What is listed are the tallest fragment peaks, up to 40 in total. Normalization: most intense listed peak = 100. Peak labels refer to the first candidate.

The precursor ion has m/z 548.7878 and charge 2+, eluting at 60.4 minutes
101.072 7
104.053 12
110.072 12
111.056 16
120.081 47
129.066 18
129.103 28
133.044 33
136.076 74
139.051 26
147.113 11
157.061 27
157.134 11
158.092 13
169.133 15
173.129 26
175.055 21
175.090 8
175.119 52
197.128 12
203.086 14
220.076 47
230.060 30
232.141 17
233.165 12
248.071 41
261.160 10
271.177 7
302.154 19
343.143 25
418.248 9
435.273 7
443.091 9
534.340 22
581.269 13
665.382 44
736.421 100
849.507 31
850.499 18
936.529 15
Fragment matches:
175.119 y1
435.273 y3
534.340 y4
665.382 y5
736.421 y6
849.507 y7
936.529 y8
248.071 b2
158.092 y1-17
271.177 y2-17
418.248 y3-17
230.060 b2-18
343.143 b3-18
133.044 a1
220.076 a2
175.090 internal AM-28
203.086 internal AM
233.165 internal FL-28
261.160 internal FL
302.154 internal AMV
104.053 imm(M)
120.081 imm(F)
Possible identities:
  C(cam)SIAMVFLR, probability 0.99
Elemental formula: C48H81N13O12S2
Precursor error: +3.8 ppm
Share of listed intensity explained: 62%
Measured neutral mass: 1095.561 Da

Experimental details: Recorded for this sample: material: cell pellet. Peptides were produced with trypsin as the protease. The instrument used was Q Exactive.